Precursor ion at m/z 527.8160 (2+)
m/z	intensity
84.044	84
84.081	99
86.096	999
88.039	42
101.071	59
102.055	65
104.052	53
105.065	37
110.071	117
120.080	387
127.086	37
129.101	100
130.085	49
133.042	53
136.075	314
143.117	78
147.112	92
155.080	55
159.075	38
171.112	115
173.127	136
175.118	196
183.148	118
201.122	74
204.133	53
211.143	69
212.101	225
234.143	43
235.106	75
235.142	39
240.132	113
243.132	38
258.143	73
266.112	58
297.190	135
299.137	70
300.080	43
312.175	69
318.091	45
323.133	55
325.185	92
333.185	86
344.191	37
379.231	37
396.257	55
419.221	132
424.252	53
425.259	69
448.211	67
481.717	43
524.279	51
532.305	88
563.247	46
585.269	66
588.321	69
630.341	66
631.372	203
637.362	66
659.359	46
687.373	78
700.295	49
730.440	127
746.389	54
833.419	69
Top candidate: GGPLVVISQGK
Match confidence: 99%
Mods: none | Chemical formula: C47H83N13O14 | Theoretical neutral mass: 1053.6182 Da | Error: -0.8 ppm | Bonds covered: 7 of 10 | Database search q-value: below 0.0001 | Protein: Dihydropyrimidinase like 2b (DPYSL2, A0A671Z2J7) | Residues: 526-536 | Protein's organism: Sparus aurata | Measured neutral mass: 1053.617 Da | Stretches of unproven order: G1-P3, S8-Q9
Fragment matches: imm Q-NH3 = 84.04; imm K-NH3 = 84.08; imm L/I = 86.10; imm Q = 101.07; y1-H2O = 129.10; y1-NH3 = 130.09; y1 = 147.11; y2 = 204.13; b3 = 212.10; y5-NH3++ = 258.14; a4 = 297.19; b4 = 325.19; a5 = 396.26; y4 = 419.22; b5 = 424.25; y5 = 532.31; y6 = 631.37; y7 = 730.44

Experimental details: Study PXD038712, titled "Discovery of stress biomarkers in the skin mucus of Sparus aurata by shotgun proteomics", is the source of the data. The sample comes from Sparus aurata. Experimental condition: material: skin mucus; treatment: repeated net-handling. Digestion was done with trypsin. Spectrometer: Q Exactive.